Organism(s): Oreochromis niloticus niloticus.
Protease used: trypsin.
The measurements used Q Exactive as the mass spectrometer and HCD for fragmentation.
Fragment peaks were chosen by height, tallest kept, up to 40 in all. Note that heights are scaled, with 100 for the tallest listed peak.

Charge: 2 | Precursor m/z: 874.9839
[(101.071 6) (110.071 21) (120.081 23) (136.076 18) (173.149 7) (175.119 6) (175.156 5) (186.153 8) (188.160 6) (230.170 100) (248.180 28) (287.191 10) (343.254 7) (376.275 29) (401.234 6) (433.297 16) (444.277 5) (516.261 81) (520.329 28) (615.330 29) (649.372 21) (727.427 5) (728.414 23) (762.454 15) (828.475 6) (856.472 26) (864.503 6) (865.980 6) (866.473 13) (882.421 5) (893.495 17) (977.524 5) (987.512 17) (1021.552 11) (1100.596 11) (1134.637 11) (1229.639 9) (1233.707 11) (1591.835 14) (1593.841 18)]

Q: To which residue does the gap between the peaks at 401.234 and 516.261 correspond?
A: The two peaks differ by 115.027; this matches aspartate (D), residue mass 115.027.

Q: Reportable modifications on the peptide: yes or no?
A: Yes, it is modified: a TMT 6/10/11-plex tag on the N-terminus and a TMT 6/10/11-plex tag on K12.

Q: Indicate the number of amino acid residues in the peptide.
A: 12 residues long.

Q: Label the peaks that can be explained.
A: 101.071 -> imm Q, 230.170 -> tag ion, 287.191 -> b1, 376.275 -> y1, 401.234 -> b2, 433.297 -> y2, 516.261 -> b3, 520.329 -> y3, 615.330 -> b4, 649.372 -> y4, 728.414 -> b5, 762.454 -> y5, 828.475 -> a6, 856.472 -> b6, 865.980 -> p-H2O^2+, 866.473 -> p-NH3^2+, 893.495 -> y6, 987.512 -> b7, 1021.552 -> y7, 1100.596 -> b8, 1134.637 -> y8, 1229.639 -> b9, 1233.707 -> y9

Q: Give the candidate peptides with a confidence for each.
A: [TMT6plex]-GNDVLQMIESGK[TMT6plex] - very high